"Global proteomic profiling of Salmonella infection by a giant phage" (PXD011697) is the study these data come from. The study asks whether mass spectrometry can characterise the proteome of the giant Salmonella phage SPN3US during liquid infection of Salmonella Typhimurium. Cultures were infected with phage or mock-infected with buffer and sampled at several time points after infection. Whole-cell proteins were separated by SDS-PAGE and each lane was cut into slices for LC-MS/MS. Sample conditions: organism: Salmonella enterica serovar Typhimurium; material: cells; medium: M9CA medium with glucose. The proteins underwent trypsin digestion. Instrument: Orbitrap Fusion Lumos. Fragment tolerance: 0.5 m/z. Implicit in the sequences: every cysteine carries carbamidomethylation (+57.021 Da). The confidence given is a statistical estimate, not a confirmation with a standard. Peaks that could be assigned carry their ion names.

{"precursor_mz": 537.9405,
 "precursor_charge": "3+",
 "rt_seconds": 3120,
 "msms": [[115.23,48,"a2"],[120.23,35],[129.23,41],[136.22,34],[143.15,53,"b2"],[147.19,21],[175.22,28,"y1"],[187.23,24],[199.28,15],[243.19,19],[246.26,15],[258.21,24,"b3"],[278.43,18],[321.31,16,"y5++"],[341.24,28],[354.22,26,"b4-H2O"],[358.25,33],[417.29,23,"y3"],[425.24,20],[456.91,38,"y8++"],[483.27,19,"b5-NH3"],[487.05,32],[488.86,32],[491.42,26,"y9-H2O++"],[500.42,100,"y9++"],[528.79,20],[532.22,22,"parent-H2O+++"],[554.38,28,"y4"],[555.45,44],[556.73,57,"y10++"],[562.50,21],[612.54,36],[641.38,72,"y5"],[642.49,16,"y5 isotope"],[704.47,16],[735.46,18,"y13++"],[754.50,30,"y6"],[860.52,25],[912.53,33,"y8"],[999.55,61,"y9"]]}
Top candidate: AADNQLSGTISHIER (99%)
Molecular formula: C66H110N22O25
Precursor mass error: -1.0 ppm
Measured neutral mass: 1610.800 Da
Order not shown by the fragments: N4-Q5, G8-T9, I13-E14